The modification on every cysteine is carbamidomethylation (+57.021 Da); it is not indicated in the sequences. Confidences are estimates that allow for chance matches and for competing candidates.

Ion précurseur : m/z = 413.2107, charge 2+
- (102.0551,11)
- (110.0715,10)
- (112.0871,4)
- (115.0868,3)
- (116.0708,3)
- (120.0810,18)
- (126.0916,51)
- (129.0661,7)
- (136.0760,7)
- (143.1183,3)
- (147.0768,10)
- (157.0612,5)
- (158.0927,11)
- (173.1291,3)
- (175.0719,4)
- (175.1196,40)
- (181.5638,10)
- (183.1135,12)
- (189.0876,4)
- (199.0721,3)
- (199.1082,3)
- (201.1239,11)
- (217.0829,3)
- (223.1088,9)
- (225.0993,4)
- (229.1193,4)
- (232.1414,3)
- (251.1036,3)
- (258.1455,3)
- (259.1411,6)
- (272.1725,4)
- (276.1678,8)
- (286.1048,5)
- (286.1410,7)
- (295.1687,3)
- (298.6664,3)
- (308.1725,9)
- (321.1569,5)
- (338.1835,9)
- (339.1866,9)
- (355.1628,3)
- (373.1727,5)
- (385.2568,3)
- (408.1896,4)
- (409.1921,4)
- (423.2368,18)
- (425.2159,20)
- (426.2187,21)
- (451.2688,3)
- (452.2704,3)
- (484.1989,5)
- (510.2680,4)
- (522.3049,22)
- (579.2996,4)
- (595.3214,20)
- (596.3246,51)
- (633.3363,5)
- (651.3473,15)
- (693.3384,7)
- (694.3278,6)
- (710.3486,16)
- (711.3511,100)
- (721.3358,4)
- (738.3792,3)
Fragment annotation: 175.1196 y1 +R, 276.1678 y2 +T, 423.2368 y3 +F, 522.3049 y4 +V, 651.3473 y5 +E, 738.3792 y6 +S, 175.0719 b2 +SS, 158.0927 y1-NH3, 259.1411 y2-NH3, 633.3363 y5-H2O, 157.0612 b2-H2O, 286.1048 b3-H2O, 147.0768 a2, 102.0551 immonium E, 112.0871 immonium R-NH3, 120.0810 immonium F
Candidate peptides:
- SSEVFTR (near certain, 99%)
Mods: none; Calculated mass: 824.4028 Da; Precursor error: +4.9 ppm; Bond coverage: 6 of 6; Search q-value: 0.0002; From protein: TATA-binding protein-associated factor MOT1 (MOT1, P32333); Position in protein: 1107-1113; Organism: Saccharomyces cerevisiae; Observed mass: 824.407 Da

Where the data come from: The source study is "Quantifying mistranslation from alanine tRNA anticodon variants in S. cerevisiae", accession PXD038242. Sample: Saccharomyces cerevisiae. Recorded for this sample: material: cells; medium: medium lacking leucine and uracil. The proteins had been digested by trypsin. Instrument: Orbitrap Eclipse (fragmentation by HCD).